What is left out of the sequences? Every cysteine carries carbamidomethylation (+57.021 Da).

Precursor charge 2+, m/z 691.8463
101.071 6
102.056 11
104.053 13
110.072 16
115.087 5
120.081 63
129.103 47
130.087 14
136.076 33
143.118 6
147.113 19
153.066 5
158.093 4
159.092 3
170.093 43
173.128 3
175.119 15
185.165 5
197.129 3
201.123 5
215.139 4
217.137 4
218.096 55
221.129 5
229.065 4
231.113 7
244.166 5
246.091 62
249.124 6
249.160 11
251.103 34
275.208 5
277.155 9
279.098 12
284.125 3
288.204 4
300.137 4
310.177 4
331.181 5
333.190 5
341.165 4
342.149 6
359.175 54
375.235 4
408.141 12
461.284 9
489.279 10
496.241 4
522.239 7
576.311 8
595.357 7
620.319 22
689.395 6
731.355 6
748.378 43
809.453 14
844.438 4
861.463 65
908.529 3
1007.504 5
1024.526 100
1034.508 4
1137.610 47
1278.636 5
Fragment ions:
y(1)	175.12
y(2)	288.20
y(3)	375.24
y(4)	489.28
y(5)	620.32
y(6)	748.38
y(7)	861.46
y(8)	1024.53
y(9)	1137.61
y(1)-NH3	158.09
y(6)-NH3	731.36
y(7)-NH3	844.44
y(8)-NH3	1007.50
Q immonium	101.07
M immonium	104.05
Y immonium	136.08
Leading candidate: [Carbamyl]-NSLYLQMNSLR as its M+1 isotope
Chance of being right: 80%
Close rivals: [Carbamyl]-N[Deamidated]SLYLQMNSLR (10%)
A deamidated peptide is hard to tell from a heavier isotope of the unmodified one.
Observed mass: 1381.678 Da (M+1 peak)

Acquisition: The specimen is from Homo sapiens. Proteins were subjected to digestion with trypsin. Acquired with HCD fragmentation.